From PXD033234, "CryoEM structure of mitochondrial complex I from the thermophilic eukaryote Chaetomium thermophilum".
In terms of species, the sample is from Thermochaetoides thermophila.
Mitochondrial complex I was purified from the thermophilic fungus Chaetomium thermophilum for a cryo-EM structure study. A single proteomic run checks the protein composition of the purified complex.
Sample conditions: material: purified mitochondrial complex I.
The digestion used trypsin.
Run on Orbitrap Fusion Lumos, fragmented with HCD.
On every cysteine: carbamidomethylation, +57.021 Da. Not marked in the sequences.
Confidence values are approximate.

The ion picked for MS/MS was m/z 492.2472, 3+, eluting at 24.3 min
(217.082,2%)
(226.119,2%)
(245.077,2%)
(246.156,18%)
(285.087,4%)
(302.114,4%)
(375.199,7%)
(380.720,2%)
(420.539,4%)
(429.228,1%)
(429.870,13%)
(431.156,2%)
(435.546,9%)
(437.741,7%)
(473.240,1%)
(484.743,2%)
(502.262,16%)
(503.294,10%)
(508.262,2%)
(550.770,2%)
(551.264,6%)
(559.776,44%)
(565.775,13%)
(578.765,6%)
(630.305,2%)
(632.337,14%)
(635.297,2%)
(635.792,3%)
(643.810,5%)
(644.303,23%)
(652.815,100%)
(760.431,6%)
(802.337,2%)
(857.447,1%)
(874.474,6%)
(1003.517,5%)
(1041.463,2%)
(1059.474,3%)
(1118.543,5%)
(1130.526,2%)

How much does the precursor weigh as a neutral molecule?
It is 1473.720 Da, since (m/z − 1.00728) × 3 gives that value.

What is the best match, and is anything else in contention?
GIWDENKEKEAR (99%)

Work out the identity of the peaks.
DE-CO internal: 217.082
DE internal: 245.077
y2: 246.156
WD internal: 302.114
y3: 375.199
y6^2+: 380.720
y7-NH3^2+: 429.228
WDE internal: 431.156
y10^3+: 435.546
y7^2+: 437.741
y11^3+: 473.240
y8^2+: 502.262
y4: 503.294
b9^2+: 550.770
y9-NH3^2+: 551.264
y9^2+: 559.776
y5: 632.337
y10-H2O^2+: 643.810
y10-NH3^2+: 644.303
y10^2+: 652.815
y6: 760.431
y7-NH3: 857.447
y7: 874.474
y8: 1003.517
y9: 1118.543